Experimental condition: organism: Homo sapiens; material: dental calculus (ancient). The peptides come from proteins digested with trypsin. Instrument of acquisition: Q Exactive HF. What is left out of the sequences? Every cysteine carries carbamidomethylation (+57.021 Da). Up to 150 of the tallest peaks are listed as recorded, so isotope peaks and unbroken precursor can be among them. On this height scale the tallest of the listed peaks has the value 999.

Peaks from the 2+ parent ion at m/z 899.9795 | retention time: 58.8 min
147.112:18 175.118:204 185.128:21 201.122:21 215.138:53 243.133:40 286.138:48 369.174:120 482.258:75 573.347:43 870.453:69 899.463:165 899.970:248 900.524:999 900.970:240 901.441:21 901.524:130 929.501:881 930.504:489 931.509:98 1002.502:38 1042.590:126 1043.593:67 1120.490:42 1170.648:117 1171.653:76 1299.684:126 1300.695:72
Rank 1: DGLTLEQLPEGSVIATR
Confidence in the match: probable
Elemental formula: C77H131N21O28
Calculated monoisotopic mass: 1797.9472 Da
Precursor mass error: -1.6 ppm
Intensity explained: 58%
Bonds covered: 6 of 16
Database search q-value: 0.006
Observed mass: 1797.944 Da
Residues whose order the peaks leave open: D1-L3, T4-L5, P9-T16
Fragment annotation: {"929.501": "y9", "930.504": "y9 isotope", "175.118": "y1", "1299.684": "y12", "1042.590": "y10", "369.174": "b4-H2O", "1170.648": "y11", "931.509": "y9 2nd isotope", "1171.653": "y11 isotope", "482.258": "b5-H2O", "1300.695": "y12 isotope", "870.453": "b8", "1043.593": "y10 isotope", "215.138": "int LT", "286.138": "b3", "243.133": "int LE", "185.128": "int IA"}